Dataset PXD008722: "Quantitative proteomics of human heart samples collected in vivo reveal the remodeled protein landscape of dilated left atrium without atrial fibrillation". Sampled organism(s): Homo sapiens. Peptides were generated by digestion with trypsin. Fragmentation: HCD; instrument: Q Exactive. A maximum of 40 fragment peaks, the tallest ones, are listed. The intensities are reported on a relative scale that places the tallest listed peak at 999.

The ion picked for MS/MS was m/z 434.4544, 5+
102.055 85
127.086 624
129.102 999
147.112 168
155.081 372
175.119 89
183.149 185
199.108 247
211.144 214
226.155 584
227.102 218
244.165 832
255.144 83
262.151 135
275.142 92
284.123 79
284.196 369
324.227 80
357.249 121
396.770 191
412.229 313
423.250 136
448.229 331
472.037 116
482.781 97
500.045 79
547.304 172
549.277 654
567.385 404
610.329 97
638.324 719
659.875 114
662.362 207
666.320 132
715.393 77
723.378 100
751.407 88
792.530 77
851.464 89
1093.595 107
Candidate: GPEPARETPAKLEPKPIIPK (prob. 0.90)
Mods: none | Mass error: -0.4 ppm | Intensity explained: 50% | Cleavages seen: 7 of 19 | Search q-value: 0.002 | Species: Homo sapiens | Observed mass: 2167.236 Da
Annotated peaks: 129.102 y1-H2O, 244.165 y2, 127.086 a2, 226.155 y2-H2O, 567.385 y5, 155.081 b2, 284.196 y5(2+), 396.770 y7(2+), 147.112 y1, 357.249 y3, 102.055 imm. E, 324.227 internal PII, 284.123 b3, 792.530 y7
Apparently also in the isolation window: GRPTPEITWSR, 3+, precursor 433.90. Ions: 175.119 y1, 262.151 y2, 412.229 b4, 448.229 y3, 549.277 y4, 638.324 b6, 662.362 y5, 751.407 b7